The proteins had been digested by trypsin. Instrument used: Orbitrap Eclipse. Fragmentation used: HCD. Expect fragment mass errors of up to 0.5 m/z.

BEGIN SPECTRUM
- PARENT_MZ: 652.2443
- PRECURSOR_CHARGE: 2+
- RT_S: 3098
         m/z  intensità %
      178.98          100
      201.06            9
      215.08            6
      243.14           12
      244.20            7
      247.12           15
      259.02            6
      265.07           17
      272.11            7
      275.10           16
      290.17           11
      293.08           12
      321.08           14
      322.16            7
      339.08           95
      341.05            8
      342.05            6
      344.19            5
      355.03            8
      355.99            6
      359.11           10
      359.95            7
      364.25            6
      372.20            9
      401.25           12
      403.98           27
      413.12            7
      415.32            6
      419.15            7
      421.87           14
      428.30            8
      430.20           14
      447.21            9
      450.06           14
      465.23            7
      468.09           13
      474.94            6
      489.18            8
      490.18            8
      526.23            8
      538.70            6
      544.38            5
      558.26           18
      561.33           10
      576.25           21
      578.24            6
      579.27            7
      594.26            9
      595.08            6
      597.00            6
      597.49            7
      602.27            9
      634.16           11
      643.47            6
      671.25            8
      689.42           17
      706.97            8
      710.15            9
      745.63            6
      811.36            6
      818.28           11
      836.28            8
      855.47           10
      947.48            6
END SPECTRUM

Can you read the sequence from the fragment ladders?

With a charge of 2+, the precursor at m/z 652.2443 amounts to 1302.474 Da as a neutral molecule.

From a start of water plus a proton (19.018), the y ions read from the C-terminal end:
y1 178.98: +159.96 = C(+57.02)
y2 339.08: +160.10 = C(+57.02)
y3 468.09: +129.01 = E
y4 597.00: +128.91 = E
y5 710.15: +113.15 = L/I
y6 811.36: +101.21 = T
From the last y ion up to MH+: 492.12 = a stretch of undetermined residues

b series from the N-terminal end, starting value H+ (1.007):
b2 293.08: +292.07 = maybe E + Y; order not shown
b? 594.26: +301.18 = maybe D + W; order not shown
b? 836.28: +242.02 = maybe E + L/I, or K/Q + N; order not shown
Step from the final b ion to the whole peptide (MH+ - H2O): 449.19 = a stretch of undetermined residues

Across the two ladders, b 293.08 to the complement of y 811.36: 200.05 = maybe A + E, or L/I + S, or T + V; order not shown

That gives <292.07><200.05>TLEEC(+57.02)C(+57.02); these steps do not settle the rest. L stands for leucine or isoleucine, which have the same mass.

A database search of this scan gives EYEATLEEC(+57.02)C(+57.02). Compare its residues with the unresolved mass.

Gap 292.07 -> EY (292.106)
Gap 200.05 -> EA (200.080)
The peptide's calculated mass is 1302.474 Da.

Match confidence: almost certain, 99%
Fragment matches: y1 +C(+57.02) at 178.98, y2 +C(+57.02) at 339.08, y3 +E at 468.09, y4 +E at 597.00, y5 +L at 710.15, y6 +T at 811.36, b2 +EY at 293.08, b5 +EAT at 594.26, b7 +LE at 836.28, y2-H2O at 321.08, y3-H2O at 450.06, b2-H2O at 275.10, b5-H2O at 576.25, b7-H2O at 818.28, b8-H2O at 947.48, a2 at 265.07, a4 at 465.23